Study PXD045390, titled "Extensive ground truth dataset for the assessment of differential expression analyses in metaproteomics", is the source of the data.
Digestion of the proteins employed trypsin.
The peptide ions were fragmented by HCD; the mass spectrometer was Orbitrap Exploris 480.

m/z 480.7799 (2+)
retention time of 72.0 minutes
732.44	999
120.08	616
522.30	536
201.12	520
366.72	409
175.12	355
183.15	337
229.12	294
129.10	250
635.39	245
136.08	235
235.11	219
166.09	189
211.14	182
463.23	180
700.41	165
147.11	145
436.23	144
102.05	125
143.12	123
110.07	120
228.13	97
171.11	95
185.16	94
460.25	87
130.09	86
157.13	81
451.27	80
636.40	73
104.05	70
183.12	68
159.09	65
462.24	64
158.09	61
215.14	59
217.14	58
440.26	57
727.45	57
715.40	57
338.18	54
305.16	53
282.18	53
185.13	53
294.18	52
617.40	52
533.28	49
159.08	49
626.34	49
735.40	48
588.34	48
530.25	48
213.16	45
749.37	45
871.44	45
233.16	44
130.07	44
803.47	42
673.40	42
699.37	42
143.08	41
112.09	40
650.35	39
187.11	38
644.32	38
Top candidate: VEPLAIYR
P(correct): 0.99
Mods: none; Elemental formula: C45H73N11O12; Calculated monoisotopic mass: 959.5440 Da; Error: +1.3 ppm; Observed mass: 959.545 Da
Matched peaks:
y6 732.44
y4 522.30
a2 201.12
y6²⁺ 366.72
y1 175.12
internal PL-CO 183.15
b2 229.12
y5 635.39
Y immonium 136.08
internal PL 211.14
E immonium 102.05
internal LA-CO 157.13
y3 451.27
y1-NH3 158.09
y2 338.18
internal PLA 282.18
internal LA 185.13
R-NH3 immonium 112.09